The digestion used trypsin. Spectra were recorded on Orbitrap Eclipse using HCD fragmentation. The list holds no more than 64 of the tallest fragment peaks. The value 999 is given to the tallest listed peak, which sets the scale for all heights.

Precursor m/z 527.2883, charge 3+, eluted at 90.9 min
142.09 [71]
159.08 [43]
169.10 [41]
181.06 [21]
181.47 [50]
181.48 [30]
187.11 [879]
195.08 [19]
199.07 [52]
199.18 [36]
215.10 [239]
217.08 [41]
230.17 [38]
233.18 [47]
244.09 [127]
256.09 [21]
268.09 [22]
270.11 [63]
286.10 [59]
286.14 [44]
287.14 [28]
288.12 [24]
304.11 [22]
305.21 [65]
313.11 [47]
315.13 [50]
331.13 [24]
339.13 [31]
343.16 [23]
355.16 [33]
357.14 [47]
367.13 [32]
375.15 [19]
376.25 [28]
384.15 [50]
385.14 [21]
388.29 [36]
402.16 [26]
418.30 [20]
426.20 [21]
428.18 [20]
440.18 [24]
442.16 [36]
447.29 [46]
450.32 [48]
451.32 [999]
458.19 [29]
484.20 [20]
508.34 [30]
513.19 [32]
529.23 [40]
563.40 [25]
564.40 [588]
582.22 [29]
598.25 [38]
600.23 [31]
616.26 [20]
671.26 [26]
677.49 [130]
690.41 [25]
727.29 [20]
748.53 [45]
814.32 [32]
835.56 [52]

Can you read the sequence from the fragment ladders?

Precursor m/z 527.2883, charge 3+, neutral mass 1578.843 Da.

Take water plus a proton (19.018) as the start and read the y series from the C-terminus:
y1 451.32: +432.30 = K(+304.21)
y2 564.40: +113.08 = L/I
y3 677.49: +113.09 = L/I
y4 748.53: +71.04 = A
y5 835.56: +87.03 = S
Step from the final y ion to the whole peptide (MH+): 744.29 = a gap that this step does not resolve

The b ions, taken from the N-terminus, build up from a proton (1.007):
b2 215.10: +214.09 = a gap, perhaps D + V
b3 286.14: +71.04 = A
b4 343.16: +57.02 = G
b5 458.19: +115.03 = D
b6 529.23: +71.04 = A
b7 616.26: +87.03 = S

From b 616.26, y 835.56 and the neutral mass: 129.04 = E

These steps get as far as (214.09 Da)AGDASESALLK[TMTpro], leaving the gaps open. Read L as L or I.

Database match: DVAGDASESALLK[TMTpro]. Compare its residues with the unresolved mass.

The gap of 214.09 is DV, calculated 214.095.
Peptide mass: 1578.843 Da (calculated).

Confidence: 99%
Fragment matches:
- AS internal, 159.08
- a2, 187.11
- SE-H2O internal, 199.07
- b2, 215.10
- SE internal, 217.08
- AGD internal, 244.09
- ASE-H2O internal, 270.11
- SES-H2O internal, 286.10
- b3, 286.14
- ASE internal, 288.12
- SES internal, 304.11
- cleaved tag, 305.21
- AGDA internal, 315.13
- GDAS internal, 331.13
- b4, 343.16
- ASES internal, 375.15
- b5-H2O, 440.18
- y1, 451.32
- b5, 458.19
- b6, 529.23
- y2, 564.40
- b7-H2O, 598.25
- b7, 616.26
- y3, 677.49
- b8-H2O, 727.29
- y4, 748.53
- b9-H2O, 814.32
- y5, 835.56